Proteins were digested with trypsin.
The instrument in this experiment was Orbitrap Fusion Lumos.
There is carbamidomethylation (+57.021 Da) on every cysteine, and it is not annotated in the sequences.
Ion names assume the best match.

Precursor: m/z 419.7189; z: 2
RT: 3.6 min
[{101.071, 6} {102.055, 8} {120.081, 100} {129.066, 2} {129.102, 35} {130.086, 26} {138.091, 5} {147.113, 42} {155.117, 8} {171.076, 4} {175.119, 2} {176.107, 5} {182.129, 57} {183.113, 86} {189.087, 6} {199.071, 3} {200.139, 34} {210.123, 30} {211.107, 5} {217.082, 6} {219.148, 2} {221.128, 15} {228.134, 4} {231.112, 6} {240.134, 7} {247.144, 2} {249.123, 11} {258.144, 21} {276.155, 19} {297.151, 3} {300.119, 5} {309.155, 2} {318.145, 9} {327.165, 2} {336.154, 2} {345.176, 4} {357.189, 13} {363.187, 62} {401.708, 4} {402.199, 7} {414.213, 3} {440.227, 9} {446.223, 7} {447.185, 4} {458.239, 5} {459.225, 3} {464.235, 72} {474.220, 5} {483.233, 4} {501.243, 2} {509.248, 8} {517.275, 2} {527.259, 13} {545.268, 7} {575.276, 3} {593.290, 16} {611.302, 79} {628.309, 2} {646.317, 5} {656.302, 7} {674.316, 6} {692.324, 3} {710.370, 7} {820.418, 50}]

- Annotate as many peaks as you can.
  147.113  y1 +K
276.155  y2 +E
363.187  y3 +S
464.235  y4 +T
611.302  y5 +F
710.370  y6 +V
228.134  b2 +QV
692.324  b6
129.102  y1-H2O
130.086  y1-NH3
258.144  y2-H2O
345.176  y3-H2O
446.223  y4-H2O
593.290  y5-H2O
297.151  y5-H2O++
210.123  b2-H2O
211.107  b2-NH3
357.189  b3-H2O
458.239  b4-H2O
459.225  b4-NH3
545.268  b5-H2O
674.316  b6-H2O
101.071  a1
200.139  a2
171.076  int(TS-H2O)
189.087  int(TS)
199.071  int(SE-H2O)
217.082  int(SE)
219.148  int(VF-CO)
221.128  int(FT-CO)
231.112  int(FT-H2O)
247.144  int(VF)
249.123  int(FT)
318.145  int(FTS-H2O)
336.154  int(FTS)
102.055  E immonium
120.081  F immonium

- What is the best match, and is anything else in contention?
    QVFTSEK: high